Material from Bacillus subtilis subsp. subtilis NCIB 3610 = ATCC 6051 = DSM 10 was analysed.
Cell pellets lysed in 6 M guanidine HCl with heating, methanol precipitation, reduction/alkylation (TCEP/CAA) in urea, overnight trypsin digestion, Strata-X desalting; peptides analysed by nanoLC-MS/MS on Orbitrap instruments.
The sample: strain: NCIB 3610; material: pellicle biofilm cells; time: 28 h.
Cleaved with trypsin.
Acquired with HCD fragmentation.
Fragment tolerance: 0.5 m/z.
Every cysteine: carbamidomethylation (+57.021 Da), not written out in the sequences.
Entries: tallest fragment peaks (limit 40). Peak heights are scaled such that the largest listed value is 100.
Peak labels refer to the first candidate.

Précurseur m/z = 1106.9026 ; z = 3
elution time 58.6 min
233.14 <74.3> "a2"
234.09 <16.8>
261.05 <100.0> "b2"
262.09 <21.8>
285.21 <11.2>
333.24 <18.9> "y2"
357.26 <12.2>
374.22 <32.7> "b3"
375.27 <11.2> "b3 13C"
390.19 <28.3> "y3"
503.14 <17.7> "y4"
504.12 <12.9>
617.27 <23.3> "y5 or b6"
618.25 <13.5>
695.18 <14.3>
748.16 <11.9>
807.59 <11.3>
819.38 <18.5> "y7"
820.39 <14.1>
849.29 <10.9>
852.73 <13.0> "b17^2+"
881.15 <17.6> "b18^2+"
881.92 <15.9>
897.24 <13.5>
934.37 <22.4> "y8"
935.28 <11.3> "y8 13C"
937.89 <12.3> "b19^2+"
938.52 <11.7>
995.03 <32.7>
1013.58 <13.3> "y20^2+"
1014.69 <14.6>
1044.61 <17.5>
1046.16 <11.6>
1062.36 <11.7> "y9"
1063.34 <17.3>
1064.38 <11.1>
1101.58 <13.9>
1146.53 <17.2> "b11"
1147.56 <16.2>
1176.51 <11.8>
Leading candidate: IFLAGDAAHIHFPAGGQGLNVGLQDAMNLGWK (0.90)
PTMs: none; Precursor error: +2.8 ppm; Cleavages seen: 13 of 31; Source protein: Uncharacterized aromatic compound monooxygenase YhjG (yhjG, O07561); Protein positions: 277-308; Measured neutral mass: 3317.686 Da; Order not shown by the fragments: I1-F2, A4-H11, P13-Q17, N20-L23, A26-N28, W31-K32